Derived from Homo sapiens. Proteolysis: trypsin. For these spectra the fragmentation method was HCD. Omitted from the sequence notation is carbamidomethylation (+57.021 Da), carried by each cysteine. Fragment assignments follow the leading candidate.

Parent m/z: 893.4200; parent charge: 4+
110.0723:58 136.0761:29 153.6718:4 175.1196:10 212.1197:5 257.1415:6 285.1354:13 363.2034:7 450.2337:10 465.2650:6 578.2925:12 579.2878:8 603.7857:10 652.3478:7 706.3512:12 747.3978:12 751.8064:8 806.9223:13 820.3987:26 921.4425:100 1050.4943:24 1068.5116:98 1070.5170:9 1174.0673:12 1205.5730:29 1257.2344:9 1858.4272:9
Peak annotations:
175.1196 → y1 +R
363.2034 → y3 +ST
450.2337 → y4 +S
578.2925 → y5 +Q
706.3512 → y6 +Q
820.3987 → y7 +N
921.4425 → y8 +T
1068.5116 → y9 +F
1205.5730 → y10 +H
1050.4943 → y9-H2O
257.1415 → HF-CO internal
285.1354 → HF internal
110.0723 → imm H
136.0761 → imm Y
Candidate sequences:
- [Acetyl]-NERPARPPPPIMTDGEDADYTHFTNQQSSTR [probable, 90%]
Monoisotopic mass: 3569.6230 Da
Precursor mass error: +7.8 ppm
Explained intensity: 80%
Bond coverage: 9 of 30
Source protein: Coiled-coil domain-containing protein 50 (CCDC50, Q8IVM0)
Residues: 260-290
Species: Homo sapiens
Order taken from the database: N1-T21, S29-T30